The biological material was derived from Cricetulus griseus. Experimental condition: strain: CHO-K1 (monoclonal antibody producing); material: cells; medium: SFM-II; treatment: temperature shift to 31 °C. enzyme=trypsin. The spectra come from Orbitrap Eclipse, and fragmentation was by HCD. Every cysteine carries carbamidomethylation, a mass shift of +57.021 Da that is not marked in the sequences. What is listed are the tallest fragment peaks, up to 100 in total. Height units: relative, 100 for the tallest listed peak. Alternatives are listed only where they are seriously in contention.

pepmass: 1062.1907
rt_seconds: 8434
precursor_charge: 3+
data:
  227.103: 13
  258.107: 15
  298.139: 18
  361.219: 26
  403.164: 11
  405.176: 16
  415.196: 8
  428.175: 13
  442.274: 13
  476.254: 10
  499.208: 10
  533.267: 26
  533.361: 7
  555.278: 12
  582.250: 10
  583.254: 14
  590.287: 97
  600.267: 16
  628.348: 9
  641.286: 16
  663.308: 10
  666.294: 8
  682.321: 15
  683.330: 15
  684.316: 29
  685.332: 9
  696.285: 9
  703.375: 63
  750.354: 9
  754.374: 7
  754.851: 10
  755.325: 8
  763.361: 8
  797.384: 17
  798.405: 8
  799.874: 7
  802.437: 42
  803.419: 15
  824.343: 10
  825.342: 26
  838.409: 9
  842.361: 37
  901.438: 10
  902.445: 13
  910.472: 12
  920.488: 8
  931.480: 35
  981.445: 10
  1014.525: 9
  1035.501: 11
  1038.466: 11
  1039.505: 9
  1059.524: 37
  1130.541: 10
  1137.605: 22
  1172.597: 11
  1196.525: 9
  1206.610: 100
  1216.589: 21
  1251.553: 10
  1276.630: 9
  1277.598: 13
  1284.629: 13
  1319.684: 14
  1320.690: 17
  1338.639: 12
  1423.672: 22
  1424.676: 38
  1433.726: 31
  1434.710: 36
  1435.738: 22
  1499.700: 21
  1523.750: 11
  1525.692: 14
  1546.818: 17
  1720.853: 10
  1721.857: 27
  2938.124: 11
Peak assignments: {"361.219": "y3 +SVR", "476.254": "y4 +D", "533.267": "y5 +G", "590.287": "y6 +G", "703.375": "y7 +I", "802.437": "y8 +V", "931.480": "y9 +E", "1059.524": "y10 +Q", "1206.610": "y11 +F", "1319.684": "y12 +I", "1433.726": "y13 +N", "1546.818": "y14 +L", "428.175": "b4", "499.208": "b5 +A", "600.267": "b6 +T", "842.361": "b8 +NQ", "1038.466": "b10 +PV", "1525.692": "b14", "1014.525": "y18-H2O^2", "1284.629": "y23-NH3^2", "1434.710": "y26-H2O^2", "582.250": "b6-H2O", "696.285": "b7-H2O", "824.343": "b8-H2O", "825.342": "b8-NH3", "1251.553": "b12-NH3", "227.103": "int(PE)", "258.107": "int(EQ)", "298.139": "int(PEA)", "405.176": "int(FQE)", "555.278": "int(PVTEQ)", "641.286": "int(PEATNQ)", "684.316": "int(PVTEQE)", "1320.690": "y12+i"}
Candidates:
1. SNPEATNQPVTEQEILNIFQEVIGGDSVR, 99%
PTMs: none
Molecular formula: C136H218N38O50
Taxon: Cricetulus griseus